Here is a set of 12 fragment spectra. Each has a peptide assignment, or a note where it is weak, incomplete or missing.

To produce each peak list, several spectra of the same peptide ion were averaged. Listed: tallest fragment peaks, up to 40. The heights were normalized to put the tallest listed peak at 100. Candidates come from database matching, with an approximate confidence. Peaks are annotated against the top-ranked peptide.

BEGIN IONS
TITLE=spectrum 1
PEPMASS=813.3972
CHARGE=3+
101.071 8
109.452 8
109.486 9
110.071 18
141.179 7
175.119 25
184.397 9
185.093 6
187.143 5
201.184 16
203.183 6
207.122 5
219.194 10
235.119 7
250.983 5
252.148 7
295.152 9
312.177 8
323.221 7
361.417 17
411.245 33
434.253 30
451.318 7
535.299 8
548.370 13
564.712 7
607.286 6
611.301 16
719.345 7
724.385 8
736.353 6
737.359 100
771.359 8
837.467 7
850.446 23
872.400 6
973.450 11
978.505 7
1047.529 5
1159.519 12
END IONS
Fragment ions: 175.119 y(1); 312.177 y(2); 411.245 y(3); 771.359 y(6); 872.400 y(7); 973.450 y(8); 1159.519 y(10); 434.253 b(1); 535.299 b(2); 737.359 b(4); 850.446 b(5); 978.505 b(6); 295.152 y(2)-NH3; 719.345 b(4)-H2O; 1047.529 b(7)-H2O; 101.071 imm(Q); 110.071 imm(H)
Top candidate: [+304.2054]-ETSDLQSTLGETTNMDVHR, 0.99
Modified residues: an iTRAQ 8-plex tag on the N-terminus | Matched intensity: 62%

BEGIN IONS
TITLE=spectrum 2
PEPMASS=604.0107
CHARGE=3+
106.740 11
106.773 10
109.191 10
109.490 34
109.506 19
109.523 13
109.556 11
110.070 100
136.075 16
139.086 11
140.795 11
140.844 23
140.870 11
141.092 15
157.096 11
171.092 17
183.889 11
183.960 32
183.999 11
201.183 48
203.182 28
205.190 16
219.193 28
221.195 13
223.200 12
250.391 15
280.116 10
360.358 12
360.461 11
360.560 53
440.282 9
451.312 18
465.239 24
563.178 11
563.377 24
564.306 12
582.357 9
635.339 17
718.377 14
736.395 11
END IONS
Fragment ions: 451.312 y(1); 582.357 y(2); 465.239 b(1); 564.306 b(2); 635.339 b(3); 736.395 b(4); 718.377 b(4)-H2O; 110.070 imm(H)
Top candidate: [+304.2054]-C[+57.0215]VATLLHEMK[+304.2054], 0.99
Modified residues: an iTRAQ 8-plex tag on the N-terminus, carbamidomethylation on C1 and an iTRAQ 8-plex tag on K10 | Matched intensity: 27%

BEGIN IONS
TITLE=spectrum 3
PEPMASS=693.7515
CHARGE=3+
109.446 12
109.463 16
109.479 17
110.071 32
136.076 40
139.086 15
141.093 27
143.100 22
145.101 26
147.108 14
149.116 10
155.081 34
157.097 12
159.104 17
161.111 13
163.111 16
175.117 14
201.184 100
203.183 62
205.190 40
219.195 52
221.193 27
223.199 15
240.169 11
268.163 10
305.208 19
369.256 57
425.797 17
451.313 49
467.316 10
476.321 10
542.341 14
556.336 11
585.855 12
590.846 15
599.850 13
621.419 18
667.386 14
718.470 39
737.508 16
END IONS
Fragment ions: 451.313 y(1); 621.419 y(3); 718.470 y(4); 737.508 b(1); 369.256 b(1) 2+; 425.797 b(2) 2+; 476.321 b(3) 2+; 556.336 b(4) 2+; 599.850 b(5) 2+; 467.316 b(3)-H2O 2+; 590.846 b(5)-H2O 2+; 268.163 PGI internal; 136.076 imm(Y); 305.208 intact tag
Top candidate: [+304.2054]-K[+304.2054]LTC[+57.0215]SYPGIK[+304.2054], 0.99
Modified residues: an iTRAQ 8-plex tag on the N-terminus, an iTRAQ 8-plex tag on K1, carbamidomethylation on C4 and an iTRAQ 8-plex tag on K10 | Matched intensity: 33%

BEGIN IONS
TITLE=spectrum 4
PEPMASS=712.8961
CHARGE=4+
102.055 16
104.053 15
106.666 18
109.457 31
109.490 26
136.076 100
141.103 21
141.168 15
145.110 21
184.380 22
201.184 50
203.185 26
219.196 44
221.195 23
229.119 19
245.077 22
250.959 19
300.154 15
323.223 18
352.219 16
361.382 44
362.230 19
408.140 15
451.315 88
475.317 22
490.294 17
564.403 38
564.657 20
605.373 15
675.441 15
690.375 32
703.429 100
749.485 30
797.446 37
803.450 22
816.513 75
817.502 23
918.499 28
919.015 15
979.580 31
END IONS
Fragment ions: 451.315 y(1); 564.403 y(2); 749.485 y(4); 362.230 b(1); 475.317 b(2); 703.429 b(4); 816.513 b(5); 979.580 b(6); 675.441 y(3)-NH3; 229.119 EV internal; 245.077 DE internal; 300.154 DAI internal; 408.140 DEY internal; 102.055 imm(E); 104.053 imm(M); 136.076 imm(Y); 817.502 b(5) isotope
Top candidate: [+304.2054]-GIEVLYMVDAIDEYAIGQLK[+304.2054], 0.90
Modified residues: an iTRAQ 8-plex tag on the N-terminus and an iTRAQ 8-plex tag on K20 | Matched intensity: 53%

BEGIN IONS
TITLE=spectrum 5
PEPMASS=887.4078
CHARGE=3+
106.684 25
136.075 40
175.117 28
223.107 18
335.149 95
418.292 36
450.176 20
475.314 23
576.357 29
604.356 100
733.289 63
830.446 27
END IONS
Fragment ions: 175.117 y(1); 335.149 y(2); 450.176 y(3); 733.289 y(6); 418.292 b(1); 475.314 b(2); 604.356 b(3); 830.446 b(5); 576.357 a(3); 136.075 imm(Y)
Top candidate: [+304.2054]-LGEPEQSYDDFAASLPADDC[+57.0215]R, 0.90
Modified residues: an iTRAQ 8-plex tag on the N-terminus and carbamidomethylation on C20 | Matched intensity: 91%

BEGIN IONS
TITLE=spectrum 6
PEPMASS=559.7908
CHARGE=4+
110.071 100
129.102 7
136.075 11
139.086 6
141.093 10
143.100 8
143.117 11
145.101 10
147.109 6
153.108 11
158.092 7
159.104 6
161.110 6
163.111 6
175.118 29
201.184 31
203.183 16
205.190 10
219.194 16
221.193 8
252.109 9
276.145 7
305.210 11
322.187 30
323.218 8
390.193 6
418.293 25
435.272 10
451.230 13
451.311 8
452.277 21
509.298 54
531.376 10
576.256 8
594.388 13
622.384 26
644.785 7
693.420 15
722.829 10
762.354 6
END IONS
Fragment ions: 175.118 y(1); 322.187 y(2); 451.230 y(3); 390.193 y(6) 2+; 576.256 y(9) 2+; 644.785 y(10) 2+; 722.829 y(12) 2+; 452.277 b(1); 509.298 b(2); 622.384 b(3); 693.420 b(4); 158.092 y(1)-NH3; 762.354 y(6)-NH3; 594.388 a(3); 252.109 HN internal; 110.071 imm(H); 305.210 intact tag
Top candidate: [+304.2054]-FGLAVGVHNEEGRDEFR, 0.99
Modified residues: an iTRAQ 8-plex tag on the N-terminus | Matched intensity: 59%

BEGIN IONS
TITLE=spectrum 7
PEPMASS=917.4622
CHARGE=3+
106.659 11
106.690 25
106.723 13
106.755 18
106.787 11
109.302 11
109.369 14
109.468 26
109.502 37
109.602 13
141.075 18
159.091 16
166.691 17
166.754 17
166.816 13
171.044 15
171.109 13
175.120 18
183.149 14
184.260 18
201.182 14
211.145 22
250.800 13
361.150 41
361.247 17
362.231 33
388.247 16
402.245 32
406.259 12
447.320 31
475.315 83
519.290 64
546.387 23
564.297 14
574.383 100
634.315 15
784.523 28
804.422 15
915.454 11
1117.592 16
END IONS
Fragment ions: 175.120 y(1); 519.290 y(5); 634.315 y(6); 804.422 y(8); 362.231 b(1); 475.315 b(2); 574.383 b(3); 784.523 b(5); 915.454 y(9)-NH3; 447.320 a(2); 546.387 a(3); 171.109 GL internal; 183.149 PL-CO internal; 211.145 PL internal; 159.091 imm(W)
Top candidate: [+304.2054]-GLVPLVGSNN[+0.9840]ESWC[+57.0215]QGLDGLSSR, 0.35; [+304.2054]-GLVPLVGSN[+0.9840]NESWC[+57.0215]QGLDGLSSR, 0.35; [+304.2054]-GLVPLVGSNNESWC[+57.0215]Q[+0.9840]GLDGLSSR, 0.20

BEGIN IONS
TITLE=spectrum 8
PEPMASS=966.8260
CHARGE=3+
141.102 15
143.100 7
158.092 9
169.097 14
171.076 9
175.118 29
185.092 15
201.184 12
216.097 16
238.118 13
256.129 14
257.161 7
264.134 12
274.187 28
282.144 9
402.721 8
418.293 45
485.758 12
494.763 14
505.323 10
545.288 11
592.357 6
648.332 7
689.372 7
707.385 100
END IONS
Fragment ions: 175.118 y(1); 274.187 y(2); 648.332 y(6); 418.293 b(1); 505.323 b(2); 592.357 b(3); 707.385 b(4); 158.092 y(1)-NH3; 257.161 y(2)-NH3; 689.372 b(4)-H2O; 141.102 PA-CO internal; 169.097 PA internal; 216.097 SQ internal; 238.118 PAS-H2O internal; 256.129 PAS internal
Top candidate: [+304.2054]-LSSDPTTTSQLVANEPASFTGSEVR, 0.90
Modified residues: an iTRAQ 8-plex tag on the N-terminus | Matched intensity: 75%

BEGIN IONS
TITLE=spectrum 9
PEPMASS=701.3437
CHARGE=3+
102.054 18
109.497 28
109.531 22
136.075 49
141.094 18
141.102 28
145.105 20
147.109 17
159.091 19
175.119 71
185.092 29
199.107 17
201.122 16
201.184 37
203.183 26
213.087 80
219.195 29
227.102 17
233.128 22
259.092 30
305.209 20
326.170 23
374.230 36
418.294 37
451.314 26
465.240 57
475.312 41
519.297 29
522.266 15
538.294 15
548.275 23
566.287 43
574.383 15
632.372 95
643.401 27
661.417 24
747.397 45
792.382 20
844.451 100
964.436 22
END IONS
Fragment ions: 175.119 y(1); 519.297 y(5); 632.372 y(6); 747.397 y(7); 844.451 y(8); 465.240 b(1); 566.287 b(2); 792.382 b(4); 964.436 b(6); 548.275 b(2)-H2O; 538.294 a(2); 326.170 PDL internal; 102.054 imm(E); 305.209 intact tag
Top candidate: [+304.2054]-C[+57.0215]TPEN[+0.9840]GFFPDLSTVGR, 0.99
Modified residues: an iTRAQ 8-plex tag on the N-terminus, carbamidomethylation on C1 and deamidation on N5 | Matched intensity: 44%

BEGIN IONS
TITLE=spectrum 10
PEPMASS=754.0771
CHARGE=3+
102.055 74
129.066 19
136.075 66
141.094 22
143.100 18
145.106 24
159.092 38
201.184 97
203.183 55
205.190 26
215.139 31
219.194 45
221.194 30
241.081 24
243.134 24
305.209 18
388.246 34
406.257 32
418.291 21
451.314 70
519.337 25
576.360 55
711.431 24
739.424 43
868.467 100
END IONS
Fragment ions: 451.314 y(1); 406.257 b(1); 519.337 b(2); 576.360 b(3); 739.424 b(4); 868.467 b(5); 711.431 a(4); 102.055 imm(E); 136.075 imm(Y); 305.209 intact tag
Top candidate: [+304.2054]-TLGYELEEIAEQEK[+304.2054], 0.90
Modified residues: an iTRAQ 8-plex tag on the N-terminus and an iTRAQ 8-plex tag on K14 | Matched intensity: 50%

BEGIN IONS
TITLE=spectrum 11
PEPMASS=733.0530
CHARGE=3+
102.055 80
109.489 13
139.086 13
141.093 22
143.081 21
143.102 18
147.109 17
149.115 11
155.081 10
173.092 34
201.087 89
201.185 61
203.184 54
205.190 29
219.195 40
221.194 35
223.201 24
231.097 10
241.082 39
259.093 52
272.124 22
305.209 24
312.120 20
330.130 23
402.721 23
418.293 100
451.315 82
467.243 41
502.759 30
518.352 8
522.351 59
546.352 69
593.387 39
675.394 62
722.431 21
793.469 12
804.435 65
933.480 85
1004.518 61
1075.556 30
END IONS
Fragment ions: 451.315 y(1); 522.351 y(2); 593.387 y(3); 722.431 y(4); 793.469 y(5); 418.293 b(1); 546.352 b(2); 675.394 b(3); 804.435 b(4); 933.480 b(5); 1004.518 b(6); 1075.556 b(7); 518.352 a(2); 143.081 AA internal; 173.092 EA-CO internal; 201.087 EA internal; 231.097 EE-CO internal; 241.082 EE-H2O internal; 259.093 EE internal; 272.124 EAA internal; 312.120 EEA-H2O internal; 330.130 EEA internal; 102.055 imm(E); 305.209 intact tag
Top candidate: [+304.2054]-LQEEEAAEEAAEAAK[+304.2054], 0.99
Modified residues: an iTRAQ 8-plex tag on the N-terminus and an iTRAQ 8-plex tag on K15 | Matched intensity: 71%

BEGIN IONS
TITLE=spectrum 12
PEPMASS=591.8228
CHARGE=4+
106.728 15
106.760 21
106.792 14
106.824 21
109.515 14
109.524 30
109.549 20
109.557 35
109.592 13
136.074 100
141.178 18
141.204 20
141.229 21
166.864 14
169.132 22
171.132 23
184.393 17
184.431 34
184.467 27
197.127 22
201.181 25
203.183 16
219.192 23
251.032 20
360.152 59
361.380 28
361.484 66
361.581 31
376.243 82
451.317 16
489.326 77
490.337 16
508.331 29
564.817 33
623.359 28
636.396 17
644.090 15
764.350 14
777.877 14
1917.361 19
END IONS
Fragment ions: 451.317 y(1); 508.331 y(2); 623.359 y(3); 376.243 b(1); 489.326 b(2); 636.396 b(3); 360.152 PFD internal; 136.074 imm(Y); 490.337 b(2) isotope
Top candidate: [+304.2054]-AIFGSGSPFDPVVYDGK[+304.2054], 0.90
Modified residues: an iTRAQ 8-plex tag on the N-terminus and an iTRAQ 8-plex tag on K17 | Matched intensity: 38%

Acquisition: The biological material was derived from Arabidopsis thaliana. How were the ions fragmented? By HCD.